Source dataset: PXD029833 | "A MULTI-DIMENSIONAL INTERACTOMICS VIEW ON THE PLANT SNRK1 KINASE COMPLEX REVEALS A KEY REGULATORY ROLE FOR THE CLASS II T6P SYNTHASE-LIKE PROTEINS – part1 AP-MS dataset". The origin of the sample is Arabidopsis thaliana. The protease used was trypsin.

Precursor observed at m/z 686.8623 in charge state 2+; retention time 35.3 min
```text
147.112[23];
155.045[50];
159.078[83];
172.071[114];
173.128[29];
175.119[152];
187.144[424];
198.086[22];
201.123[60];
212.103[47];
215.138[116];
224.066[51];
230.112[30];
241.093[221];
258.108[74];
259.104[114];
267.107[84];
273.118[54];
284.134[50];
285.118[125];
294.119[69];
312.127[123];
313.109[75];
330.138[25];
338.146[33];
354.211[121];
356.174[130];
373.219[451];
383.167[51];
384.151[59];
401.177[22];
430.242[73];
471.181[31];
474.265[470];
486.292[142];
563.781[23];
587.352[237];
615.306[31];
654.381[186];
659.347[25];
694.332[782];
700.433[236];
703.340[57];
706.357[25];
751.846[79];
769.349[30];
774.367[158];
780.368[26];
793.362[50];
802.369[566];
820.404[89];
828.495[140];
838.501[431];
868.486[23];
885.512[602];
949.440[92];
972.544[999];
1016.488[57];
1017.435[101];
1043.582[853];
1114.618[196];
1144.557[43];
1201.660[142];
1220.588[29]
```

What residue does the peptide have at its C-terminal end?
Arginine, symbol R.

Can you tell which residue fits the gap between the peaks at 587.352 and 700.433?
The gap equals 113.081 and corresponds to leucine or isoleucine (L/I), which has a residue mass of 113.084.

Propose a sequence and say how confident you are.
GNSAASGQLLTPTR
Certainty: confident, 99%
Not ruled out: none

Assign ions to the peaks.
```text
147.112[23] ?;
155.045[50] b2-17;
159.078[83] ?;
172.071[114] b2;
173.128[29] ?;
175.119[152] y1;
187.144[424] internal-LT-28;
198.086[22] ?;
201.123[60] ?;
212.103[47] internal-SAA-18;
215.138[116] internal-LT;
224.066[51] ?;
230.112[30] internal-SAA;
241.093[221] b3-18;
258.108[74] ?;
259.104[114] b3;
267.107[84] ?;
273.118[54] internal-NSA;
284.134[50] ?;
285.118[125] ?;
294.119[69] ?;
312.127[123] b4-18;
313.109[75] ?;
330.138[25] b4;
338.146[33] ?;
354.211[121] ?;
356.174[130] ?;
373.219[451] y3;
383.167[51] b5-18;
384.151[59] b5-17;
401.177[22] b5;
430.242[73] ?;
471.181[31] b6-17;
474.265[470] y4;
486.292[142] ?;
563.781[23] ?;
587.352[237] y5;
615.306[31] ?;
654.381[186] ?;
659.347[25] ?;
694.332[782] ?;
700.433[236] y6;
703.340[57] ?;
706.357[25] ?;
751.846[79] ?;
769.349[30] b9-17;
774.367[158] ?;
780.368[26] ?;
793.362[50] ?;
802.369[566] ?;
820.404[89] ?;
828.495[140] y7;
838.501[431] ?;
868.486[23] y8-17;
885.512[602] y8;
949.440[92] ?;
972.544[999] y9;
1016.488[57] ?;
1017.435[101] ?;
1043.582[853] y10;
1114.618[196] y11;
1144.557[43] ?;
1201.660[142] y12;
1220.588[29] ?
```

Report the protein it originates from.
Sucrose nonfermenting 4-like protein (SNF4, Q944A6), residues 11 to 24 (not unique: other genes encoding it, 2).

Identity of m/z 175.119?
The m/z 175.119 peak is y1, meaning the last residue (R), charge 1+.